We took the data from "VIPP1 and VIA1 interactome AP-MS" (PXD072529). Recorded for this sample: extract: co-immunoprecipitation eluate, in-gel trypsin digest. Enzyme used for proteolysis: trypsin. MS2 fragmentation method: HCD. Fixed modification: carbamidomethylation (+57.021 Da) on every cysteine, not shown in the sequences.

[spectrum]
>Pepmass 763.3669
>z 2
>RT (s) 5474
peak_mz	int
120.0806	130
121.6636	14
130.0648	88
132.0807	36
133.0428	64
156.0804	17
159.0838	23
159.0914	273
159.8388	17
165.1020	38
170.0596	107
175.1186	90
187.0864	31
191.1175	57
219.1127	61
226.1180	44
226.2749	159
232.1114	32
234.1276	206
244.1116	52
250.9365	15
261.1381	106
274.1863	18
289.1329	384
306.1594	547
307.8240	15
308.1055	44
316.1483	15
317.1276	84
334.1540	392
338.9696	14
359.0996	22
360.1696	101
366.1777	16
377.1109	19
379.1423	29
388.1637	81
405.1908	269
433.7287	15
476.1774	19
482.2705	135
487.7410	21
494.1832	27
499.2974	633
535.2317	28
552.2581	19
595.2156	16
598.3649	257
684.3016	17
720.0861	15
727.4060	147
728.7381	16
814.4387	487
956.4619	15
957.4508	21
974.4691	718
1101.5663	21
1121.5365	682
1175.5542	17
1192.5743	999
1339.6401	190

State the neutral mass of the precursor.
1524.719 Da, found by subtracting 1.00728 from the m/z and multiplying the difference by 2.

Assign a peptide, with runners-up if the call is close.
{"WFAFCSEVPQVR": "secure"}

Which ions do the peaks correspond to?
{"imm. F": 120.0806, "imm. C(cam)": 133.0428, "imm. W": 159.0914, "y1": 175.1186, "int FA-CO": 191.1175, "int FA": 219.1127, "int PQ": 226.1180, "y2": 274.1863, "a2": 306.1594, "int FC": 308.1055, "int SEV": 316.1483, "b2": 334.1540, "int CSE-H2O": 359.0996, "int FAF": 366.1777, "int CSE": 377.1109, "int AFC": 379.1423, "b3": 405.1908, "int CSEV": 476.1774, "y4-NH3": 482.2705, "y8^2": 487.7410, "y4": 499.2974, "b4": 552.2581, "y5": 598.3649, "y6": 727.4060, "y7": 814.4387, "y8-H2O": 956.4619, "y8-NH3": 957.4508, "y8": 974.4691, "y9": 1121.5365, "y10-NH3": 1175.5542, "y10": 1192.5743, "y11": 1339.6401}

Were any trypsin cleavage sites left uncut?
None.